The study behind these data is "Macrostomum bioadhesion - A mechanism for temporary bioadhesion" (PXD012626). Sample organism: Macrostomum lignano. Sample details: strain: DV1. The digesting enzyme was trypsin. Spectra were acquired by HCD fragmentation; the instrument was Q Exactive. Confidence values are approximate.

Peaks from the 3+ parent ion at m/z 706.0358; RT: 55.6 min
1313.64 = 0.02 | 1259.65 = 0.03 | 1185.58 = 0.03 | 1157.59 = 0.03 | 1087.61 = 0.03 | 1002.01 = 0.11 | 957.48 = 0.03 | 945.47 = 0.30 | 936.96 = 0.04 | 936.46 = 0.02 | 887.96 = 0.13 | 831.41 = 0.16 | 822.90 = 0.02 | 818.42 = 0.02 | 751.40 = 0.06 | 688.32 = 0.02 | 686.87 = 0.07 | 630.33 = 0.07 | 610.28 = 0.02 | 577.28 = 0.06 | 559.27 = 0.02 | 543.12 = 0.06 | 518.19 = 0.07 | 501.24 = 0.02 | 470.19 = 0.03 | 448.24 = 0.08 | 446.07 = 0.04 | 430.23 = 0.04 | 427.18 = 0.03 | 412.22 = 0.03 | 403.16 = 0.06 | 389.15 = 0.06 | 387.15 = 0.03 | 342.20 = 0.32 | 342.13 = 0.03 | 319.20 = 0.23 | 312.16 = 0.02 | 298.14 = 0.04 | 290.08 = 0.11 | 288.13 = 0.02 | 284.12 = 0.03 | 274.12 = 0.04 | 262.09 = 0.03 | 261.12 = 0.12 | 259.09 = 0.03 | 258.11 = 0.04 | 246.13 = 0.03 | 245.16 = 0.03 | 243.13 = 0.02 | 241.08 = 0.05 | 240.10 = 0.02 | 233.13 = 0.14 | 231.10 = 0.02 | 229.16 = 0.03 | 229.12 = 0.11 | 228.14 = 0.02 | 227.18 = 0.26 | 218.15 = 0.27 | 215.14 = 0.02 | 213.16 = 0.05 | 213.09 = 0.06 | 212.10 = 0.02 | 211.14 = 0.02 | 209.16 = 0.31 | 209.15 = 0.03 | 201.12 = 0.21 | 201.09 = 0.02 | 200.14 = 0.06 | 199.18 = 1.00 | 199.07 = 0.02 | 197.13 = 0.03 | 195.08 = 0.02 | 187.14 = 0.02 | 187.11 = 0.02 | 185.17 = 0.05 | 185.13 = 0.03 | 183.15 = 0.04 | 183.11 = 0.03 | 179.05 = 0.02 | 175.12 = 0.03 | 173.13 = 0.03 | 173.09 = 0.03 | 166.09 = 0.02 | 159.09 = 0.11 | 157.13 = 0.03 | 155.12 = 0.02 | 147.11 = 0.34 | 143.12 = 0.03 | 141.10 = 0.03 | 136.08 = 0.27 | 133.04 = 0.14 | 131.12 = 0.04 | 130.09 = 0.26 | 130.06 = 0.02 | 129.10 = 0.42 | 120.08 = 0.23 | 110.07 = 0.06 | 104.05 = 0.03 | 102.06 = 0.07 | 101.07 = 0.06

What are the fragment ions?
101.07,Imm-Q
102.06,Imm-E
129.10,y1-H2O+
130.09,y1-NH3+
133.04,Imm-C(cam)
147.11,y1+
173.09,int TA
199.18,a2+
200.14,y2-H2O+
201.12,y2-NH3+
213.09,int ET-H2O
215.14,int EL-CO
218.15,y2+
227.18,b2+
229.12,int LD
231.10,int ET
240.10,int QE-H2O
241.08,int EE-H2O
243.13,int EL
246.13,int LC(+57.02)-CO
258.11,int QE
259.09,int EE
262.09,int C(+57.02)E-CO
274.12,int LC(+57.02)
290.08,int C(+57.02)E
319.20,y3+
342.20,b3+
387.15,int QEE
389.15,int DLC(+57.02)
403.16,int LC(+57.02)E
430.23,y4-H2O+
448.24,y4+
518.19,int DLC(+57.02)E
559.27,y5-H2O+
577.28,y5+
630.33,y11++
686.87,y12++
688.32,y6-NH3+
751.40,y13++
818.42,y7+
822.90,y14-NH3++
831.41,y14++
887.96,y15++
936.46,y16-H2O++
936.96,y16-NH3++
945.47,y16++
1002.01,y17++
1087.61,y9+
1259.65,y11+

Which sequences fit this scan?
1. ILDLC(+57.02)ELGDRLIQEETAK, 99%

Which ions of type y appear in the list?
y1, y2, y3, y4, y5, y7, y9, y11, y12, y13, y14, y15, y16 and y17.